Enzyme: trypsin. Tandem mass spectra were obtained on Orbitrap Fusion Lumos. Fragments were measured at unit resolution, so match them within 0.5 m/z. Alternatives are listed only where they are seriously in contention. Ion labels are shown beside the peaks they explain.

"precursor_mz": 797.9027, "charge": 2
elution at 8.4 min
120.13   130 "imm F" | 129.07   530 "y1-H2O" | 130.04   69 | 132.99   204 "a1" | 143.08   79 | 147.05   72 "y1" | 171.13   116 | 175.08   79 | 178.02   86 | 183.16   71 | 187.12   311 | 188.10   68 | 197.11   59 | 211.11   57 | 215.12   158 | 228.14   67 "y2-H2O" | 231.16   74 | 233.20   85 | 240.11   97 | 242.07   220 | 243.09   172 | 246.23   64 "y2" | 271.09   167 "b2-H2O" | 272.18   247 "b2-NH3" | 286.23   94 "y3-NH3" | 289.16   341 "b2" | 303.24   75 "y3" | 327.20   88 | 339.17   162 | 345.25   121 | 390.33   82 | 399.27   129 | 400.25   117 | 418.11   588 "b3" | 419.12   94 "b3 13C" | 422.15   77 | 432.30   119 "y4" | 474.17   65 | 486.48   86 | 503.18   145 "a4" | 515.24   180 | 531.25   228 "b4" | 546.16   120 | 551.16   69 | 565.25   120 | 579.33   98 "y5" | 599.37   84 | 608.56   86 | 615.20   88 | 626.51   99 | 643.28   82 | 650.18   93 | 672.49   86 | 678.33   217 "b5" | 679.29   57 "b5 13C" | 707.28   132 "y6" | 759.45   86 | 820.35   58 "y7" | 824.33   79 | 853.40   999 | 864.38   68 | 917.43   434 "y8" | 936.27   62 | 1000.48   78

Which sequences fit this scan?
C[Carbamidomethyl]KELFPIQM[Oxidation]EGVK
Chance of being right: 0.99

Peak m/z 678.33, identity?
m/z 678.33: b5, the first 5 residues (CKELF), charge 1+.